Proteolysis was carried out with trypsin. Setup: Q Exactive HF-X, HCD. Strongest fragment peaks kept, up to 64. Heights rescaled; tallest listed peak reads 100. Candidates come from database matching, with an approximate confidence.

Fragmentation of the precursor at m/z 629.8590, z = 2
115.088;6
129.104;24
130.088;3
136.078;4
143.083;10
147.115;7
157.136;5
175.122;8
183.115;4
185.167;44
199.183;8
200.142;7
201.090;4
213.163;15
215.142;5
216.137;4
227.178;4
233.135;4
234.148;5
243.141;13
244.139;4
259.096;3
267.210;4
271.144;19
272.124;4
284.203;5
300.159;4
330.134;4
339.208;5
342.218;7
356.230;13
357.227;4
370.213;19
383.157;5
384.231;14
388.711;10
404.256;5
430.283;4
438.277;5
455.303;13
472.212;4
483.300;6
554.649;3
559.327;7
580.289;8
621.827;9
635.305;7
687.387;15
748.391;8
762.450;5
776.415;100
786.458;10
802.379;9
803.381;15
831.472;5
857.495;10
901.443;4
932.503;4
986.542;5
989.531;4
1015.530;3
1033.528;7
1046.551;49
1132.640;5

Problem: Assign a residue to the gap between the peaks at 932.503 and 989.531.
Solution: A residue mass of 57.021, that of glycine (G), matches the observed gap of 57.028.

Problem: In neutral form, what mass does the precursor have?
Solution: Computed: 1257.703 Da. Method: (m/z − 1.00728) × 2.

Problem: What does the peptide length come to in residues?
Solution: Residues: 14.

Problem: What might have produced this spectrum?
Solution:
* VIGGGVPVGAYGGR | secure

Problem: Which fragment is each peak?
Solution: 175.122 [y1]; 580.289 [y6]; 776.415 [y8]; 388.711 [y8^2+]; 932.503 [y10]; 989.531 [y11]; 1046.551 [y12]; 213.163 [b2]; 384.231 [b5]; 483.300 [b6]; 185.167 [a2]; 455.303 [a6]; 271.144 [int GGGV]; 136.078 [immonium Y]

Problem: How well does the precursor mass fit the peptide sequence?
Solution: The calculated m/z comes out at 629.8488, for an error of +16.3 ppm.

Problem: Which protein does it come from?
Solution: Glutamate-1-semialdehyde 2,1-aminomutase (hemL, A0AAW9JUB4, Carnobacterium maltaromaticum), residues 269 to 282.